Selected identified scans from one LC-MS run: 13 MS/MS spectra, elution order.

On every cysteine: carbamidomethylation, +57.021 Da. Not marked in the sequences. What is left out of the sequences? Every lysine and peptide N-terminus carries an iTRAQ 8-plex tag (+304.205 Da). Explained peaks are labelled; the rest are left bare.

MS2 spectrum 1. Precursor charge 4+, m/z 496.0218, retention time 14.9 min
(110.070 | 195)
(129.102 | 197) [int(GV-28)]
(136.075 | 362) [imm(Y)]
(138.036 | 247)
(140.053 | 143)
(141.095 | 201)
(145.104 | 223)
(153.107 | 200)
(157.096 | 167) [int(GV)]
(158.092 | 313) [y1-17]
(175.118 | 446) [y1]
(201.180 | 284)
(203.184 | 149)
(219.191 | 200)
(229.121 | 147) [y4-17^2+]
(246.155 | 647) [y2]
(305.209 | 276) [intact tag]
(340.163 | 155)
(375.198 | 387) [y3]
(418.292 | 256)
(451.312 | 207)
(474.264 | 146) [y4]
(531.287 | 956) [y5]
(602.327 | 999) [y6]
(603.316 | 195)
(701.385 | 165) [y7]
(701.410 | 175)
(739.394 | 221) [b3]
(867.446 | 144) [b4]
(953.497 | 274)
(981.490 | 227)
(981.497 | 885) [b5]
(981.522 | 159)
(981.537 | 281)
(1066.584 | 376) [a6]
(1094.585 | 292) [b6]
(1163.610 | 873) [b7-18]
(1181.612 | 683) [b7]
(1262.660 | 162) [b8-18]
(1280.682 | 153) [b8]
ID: YRDQNISVVAGVEAR, probability 0.99
Elemental formula: C78[13C]7H141N26[15N]O27 | Mass error: -5.8 ppm | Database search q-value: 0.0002

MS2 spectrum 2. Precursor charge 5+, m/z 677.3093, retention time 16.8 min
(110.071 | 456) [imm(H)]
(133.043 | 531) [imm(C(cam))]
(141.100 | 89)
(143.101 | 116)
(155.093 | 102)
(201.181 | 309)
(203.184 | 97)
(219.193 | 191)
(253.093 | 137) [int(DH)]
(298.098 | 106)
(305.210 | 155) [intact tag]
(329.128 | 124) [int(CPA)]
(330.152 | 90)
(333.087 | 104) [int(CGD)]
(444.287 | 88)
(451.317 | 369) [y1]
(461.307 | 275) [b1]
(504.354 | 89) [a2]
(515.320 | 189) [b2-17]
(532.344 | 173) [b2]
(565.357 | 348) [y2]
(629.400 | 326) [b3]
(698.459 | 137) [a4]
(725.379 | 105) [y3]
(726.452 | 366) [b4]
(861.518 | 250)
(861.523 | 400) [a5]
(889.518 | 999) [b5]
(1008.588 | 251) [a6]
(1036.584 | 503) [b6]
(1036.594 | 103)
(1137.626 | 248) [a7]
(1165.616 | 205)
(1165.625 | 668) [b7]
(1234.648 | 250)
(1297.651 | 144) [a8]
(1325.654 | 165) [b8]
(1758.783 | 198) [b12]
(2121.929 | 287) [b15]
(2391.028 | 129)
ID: RAPPYFECTCGDTFDHCPAACNK, probability 0.99
Elemental formula: C130[13C]14H216N40[15N]2O44S4 | Mass error: -4.4 ppm | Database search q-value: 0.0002

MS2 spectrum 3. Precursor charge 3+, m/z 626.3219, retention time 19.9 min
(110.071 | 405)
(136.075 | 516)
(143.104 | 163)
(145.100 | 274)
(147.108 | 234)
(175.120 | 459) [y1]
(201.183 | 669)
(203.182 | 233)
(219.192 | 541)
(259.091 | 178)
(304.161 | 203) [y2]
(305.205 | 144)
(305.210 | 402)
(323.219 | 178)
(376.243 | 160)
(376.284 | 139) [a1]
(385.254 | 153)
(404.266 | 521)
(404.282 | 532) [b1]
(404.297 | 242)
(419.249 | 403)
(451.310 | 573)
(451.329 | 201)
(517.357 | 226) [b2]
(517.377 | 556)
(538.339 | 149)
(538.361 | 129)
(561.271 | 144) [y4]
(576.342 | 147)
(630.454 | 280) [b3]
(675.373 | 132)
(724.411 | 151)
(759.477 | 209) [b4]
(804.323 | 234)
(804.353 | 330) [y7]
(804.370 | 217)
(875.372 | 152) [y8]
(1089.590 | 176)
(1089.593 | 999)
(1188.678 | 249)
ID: VLLEENAGGEQEER, probability 0.99
Elemental formula: C71[13C]7H129N22[15N]O30 | Mass error: -2.2 ppm | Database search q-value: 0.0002

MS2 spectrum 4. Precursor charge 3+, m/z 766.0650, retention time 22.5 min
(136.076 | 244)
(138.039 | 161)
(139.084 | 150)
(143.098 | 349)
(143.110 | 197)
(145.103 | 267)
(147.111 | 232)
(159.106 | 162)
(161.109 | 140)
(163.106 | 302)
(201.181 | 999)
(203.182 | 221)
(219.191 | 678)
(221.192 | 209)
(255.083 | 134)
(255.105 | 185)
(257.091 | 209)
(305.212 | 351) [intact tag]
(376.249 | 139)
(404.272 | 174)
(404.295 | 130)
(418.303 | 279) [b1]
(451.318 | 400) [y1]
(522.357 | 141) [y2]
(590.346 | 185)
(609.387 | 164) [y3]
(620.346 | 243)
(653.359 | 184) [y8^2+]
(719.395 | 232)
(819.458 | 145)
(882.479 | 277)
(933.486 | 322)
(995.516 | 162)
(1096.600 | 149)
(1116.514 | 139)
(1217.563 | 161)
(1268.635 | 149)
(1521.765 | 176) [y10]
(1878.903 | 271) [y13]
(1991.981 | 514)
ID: INQDTDRDFFMSAK, probability 0.90
Elemental formula: C86[13C]14H158N26[15N]2O31S | Mass error: -2.1 ppm | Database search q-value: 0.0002

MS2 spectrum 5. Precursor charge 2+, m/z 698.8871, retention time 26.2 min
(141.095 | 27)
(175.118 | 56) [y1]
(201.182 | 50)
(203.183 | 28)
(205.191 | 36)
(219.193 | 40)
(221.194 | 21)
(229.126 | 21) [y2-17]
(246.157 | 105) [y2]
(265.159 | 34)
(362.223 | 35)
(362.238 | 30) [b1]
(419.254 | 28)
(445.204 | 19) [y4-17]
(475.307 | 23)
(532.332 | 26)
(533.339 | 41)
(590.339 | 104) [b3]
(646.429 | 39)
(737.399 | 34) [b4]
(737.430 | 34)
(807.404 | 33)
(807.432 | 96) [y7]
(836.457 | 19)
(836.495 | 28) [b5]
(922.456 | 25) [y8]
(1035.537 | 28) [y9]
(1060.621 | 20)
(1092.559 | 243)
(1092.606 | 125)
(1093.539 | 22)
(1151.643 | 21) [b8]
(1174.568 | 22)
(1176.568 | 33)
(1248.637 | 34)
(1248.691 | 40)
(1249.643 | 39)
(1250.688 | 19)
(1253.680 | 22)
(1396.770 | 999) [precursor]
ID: GLDFVVSEAR, probability 0.99
Elemental formula: C55[13C]7H101N16[15N]O19 | Mass error: -4.9 ppm | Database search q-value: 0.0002

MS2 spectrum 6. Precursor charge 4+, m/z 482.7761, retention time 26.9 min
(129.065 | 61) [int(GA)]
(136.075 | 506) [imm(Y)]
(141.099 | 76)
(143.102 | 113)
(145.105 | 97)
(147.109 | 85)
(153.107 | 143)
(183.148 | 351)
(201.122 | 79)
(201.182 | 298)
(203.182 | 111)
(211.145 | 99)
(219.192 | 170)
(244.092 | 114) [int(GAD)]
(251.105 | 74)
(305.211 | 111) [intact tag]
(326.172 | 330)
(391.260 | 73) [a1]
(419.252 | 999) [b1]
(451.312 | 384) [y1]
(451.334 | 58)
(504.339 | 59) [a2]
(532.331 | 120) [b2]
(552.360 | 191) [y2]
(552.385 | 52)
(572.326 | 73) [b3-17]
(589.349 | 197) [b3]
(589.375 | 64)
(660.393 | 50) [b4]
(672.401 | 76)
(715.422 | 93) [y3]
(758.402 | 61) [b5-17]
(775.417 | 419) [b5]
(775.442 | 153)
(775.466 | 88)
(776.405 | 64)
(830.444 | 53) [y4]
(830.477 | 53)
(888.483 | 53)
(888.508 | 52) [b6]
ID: NLGADLPIDYTK, probability 0.99
Elemental formula: C73[13C]14H142N20[15N]2O26 | Mass error: -6.4 ppm | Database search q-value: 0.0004

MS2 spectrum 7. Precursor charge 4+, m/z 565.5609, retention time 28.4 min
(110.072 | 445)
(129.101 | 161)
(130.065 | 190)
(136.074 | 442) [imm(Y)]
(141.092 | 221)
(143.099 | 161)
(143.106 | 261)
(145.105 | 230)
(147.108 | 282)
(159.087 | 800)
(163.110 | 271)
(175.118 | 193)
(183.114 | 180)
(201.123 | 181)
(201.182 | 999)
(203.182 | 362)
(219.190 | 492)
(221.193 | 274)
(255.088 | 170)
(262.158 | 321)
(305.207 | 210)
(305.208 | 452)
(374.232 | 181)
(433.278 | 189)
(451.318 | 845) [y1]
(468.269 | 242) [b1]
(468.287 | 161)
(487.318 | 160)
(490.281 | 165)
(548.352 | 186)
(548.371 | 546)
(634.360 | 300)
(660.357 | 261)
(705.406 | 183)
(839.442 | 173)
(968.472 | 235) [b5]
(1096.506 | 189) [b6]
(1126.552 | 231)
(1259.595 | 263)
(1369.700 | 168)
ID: YQQDEQVTLWVNK, probability 0.90
Elemental formula: C88[13C]14H159N25[15N]2O30 | Mass error: -0.5 ppm | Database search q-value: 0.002

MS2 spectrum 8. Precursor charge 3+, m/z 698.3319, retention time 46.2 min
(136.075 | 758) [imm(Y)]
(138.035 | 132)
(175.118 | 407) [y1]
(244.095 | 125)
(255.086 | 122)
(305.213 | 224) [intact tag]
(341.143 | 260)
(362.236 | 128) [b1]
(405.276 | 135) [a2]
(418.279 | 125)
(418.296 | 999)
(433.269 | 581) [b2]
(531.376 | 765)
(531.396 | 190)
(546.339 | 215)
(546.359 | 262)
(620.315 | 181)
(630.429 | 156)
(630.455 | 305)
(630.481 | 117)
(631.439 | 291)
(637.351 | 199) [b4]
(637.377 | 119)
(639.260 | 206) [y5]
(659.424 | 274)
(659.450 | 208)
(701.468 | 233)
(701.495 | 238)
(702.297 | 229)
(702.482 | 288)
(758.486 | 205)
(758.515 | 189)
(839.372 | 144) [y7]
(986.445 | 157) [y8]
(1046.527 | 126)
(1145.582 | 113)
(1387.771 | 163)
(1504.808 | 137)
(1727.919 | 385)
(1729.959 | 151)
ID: GAFGYGSYFSLSMMDR, probability 0.90
Elemental formula: C87[13C]7H137N22[15N]O27S2 | Mass error: +1.8 ppm | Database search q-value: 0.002

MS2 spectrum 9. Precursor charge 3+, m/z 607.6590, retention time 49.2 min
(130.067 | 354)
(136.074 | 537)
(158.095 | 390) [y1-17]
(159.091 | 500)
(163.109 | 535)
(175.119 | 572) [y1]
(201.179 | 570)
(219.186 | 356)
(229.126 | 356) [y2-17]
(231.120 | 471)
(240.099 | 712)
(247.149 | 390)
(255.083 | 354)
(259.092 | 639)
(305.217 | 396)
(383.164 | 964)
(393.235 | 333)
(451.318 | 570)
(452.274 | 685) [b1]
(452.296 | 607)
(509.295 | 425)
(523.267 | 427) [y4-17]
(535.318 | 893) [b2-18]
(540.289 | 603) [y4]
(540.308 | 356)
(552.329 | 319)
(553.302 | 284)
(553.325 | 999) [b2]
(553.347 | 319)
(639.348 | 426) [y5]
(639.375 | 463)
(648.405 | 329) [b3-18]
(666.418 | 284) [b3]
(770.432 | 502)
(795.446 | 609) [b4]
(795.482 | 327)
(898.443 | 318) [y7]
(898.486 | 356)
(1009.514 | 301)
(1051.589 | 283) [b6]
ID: FTLEQQMVFFAR, probability 0.99
Elemental formula: C78[13C]7H129N20[15N]O21S | Mass error: -2.5 ppm | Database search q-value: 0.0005

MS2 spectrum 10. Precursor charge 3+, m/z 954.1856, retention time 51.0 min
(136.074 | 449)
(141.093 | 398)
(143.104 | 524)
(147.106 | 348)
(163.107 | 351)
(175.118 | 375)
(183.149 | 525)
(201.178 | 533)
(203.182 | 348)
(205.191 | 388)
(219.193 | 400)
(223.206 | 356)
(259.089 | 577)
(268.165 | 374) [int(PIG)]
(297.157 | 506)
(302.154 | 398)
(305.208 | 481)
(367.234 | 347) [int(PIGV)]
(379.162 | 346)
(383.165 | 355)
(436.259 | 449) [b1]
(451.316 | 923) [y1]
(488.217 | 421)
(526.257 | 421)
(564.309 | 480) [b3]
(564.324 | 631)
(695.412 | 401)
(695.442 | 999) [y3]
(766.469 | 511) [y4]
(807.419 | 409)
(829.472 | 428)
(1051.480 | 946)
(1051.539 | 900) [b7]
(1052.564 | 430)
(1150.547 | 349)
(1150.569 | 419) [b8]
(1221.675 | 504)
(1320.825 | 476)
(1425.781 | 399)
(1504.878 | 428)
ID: MAGPFQDVAFATPIGVTSAPFK, probability 0.90
Elemental formula: C119[13C]14H206N30[15N]2O35S | Mass error: -3.7 ppm | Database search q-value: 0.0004

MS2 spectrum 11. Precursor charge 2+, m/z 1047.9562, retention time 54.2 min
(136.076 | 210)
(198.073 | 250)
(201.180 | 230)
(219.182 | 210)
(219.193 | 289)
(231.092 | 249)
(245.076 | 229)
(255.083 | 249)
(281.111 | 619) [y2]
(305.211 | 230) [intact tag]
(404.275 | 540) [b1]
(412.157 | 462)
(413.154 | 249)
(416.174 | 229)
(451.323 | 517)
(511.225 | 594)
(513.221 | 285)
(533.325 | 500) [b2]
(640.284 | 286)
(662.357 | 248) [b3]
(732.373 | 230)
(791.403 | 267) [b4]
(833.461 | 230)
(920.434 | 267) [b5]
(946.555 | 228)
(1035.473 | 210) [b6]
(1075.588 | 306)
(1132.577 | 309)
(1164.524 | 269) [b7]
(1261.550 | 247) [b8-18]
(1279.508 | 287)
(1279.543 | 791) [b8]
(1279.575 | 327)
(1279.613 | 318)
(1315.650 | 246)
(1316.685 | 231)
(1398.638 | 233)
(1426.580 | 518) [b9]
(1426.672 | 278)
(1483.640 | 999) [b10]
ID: VEEEEDEDFGMSLFD, probability 0.99
Elemental formula: C83[13C]7H131N18[15N]O36S | Mass error: +2.3 ppm | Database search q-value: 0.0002

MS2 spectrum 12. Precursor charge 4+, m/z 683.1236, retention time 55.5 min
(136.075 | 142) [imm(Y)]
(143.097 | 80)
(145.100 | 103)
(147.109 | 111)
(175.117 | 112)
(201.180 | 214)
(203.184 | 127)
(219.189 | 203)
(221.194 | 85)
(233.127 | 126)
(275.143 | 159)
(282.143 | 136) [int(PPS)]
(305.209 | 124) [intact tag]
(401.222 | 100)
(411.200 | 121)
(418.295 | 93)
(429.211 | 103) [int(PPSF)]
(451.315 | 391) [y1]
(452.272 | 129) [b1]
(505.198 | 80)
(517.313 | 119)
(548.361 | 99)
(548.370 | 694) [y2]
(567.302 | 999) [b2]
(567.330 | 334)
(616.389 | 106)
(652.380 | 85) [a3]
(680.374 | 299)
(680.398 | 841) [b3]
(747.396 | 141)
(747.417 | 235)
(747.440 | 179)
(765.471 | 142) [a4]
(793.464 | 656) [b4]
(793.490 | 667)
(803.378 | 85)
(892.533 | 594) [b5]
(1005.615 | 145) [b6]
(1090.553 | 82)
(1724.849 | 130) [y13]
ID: FDLLVLPPSFPYGGMENPK, probability 0.90
Elemental formula: C115[13C]14H197N27[15N]2O33S | Mass error: -3.9 ppm | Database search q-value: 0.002

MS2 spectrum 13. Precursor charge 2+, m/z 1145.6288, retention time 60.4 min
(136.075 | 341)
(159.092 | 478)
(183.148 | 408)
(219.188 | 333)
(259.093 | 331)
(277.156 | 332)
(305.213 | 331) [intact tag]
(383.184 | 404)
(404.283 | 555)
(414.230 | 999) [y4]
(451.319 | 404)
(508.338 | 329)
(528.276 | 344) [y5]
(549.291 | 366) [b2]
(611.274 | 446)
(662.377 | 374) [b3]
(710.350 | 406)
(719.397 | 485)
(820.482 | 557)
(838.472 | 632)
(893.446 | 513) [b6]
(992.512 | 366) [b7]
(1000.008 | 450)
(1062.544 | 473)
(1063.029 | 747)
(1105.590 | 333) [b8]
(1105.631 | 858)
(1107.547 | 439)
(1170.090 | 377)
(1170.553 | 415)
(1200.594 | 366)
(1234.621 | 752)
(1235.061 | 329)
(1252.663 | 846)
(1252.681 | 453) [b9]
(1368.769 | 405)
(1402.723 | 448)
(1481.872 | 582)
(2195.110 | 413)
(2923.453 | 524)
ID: EDLSGSVLFIGQVLNPLAN, probability 0.90
Elemental formula: C96[13C]7H168N25[15N]O32 | Mass error: -4.0 ppm | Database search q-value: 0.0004

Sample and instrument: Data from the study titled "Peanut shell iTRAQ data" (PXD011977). The sample derives from Arachis hypogaea. Experimental condition: run type: fraction series; material: shell; extract: high-pH reversed-phase peptide fraction; itraq channels: mixed treatment conditions. Enzyme: trypsin. MS instrument: TripleTOF 5600.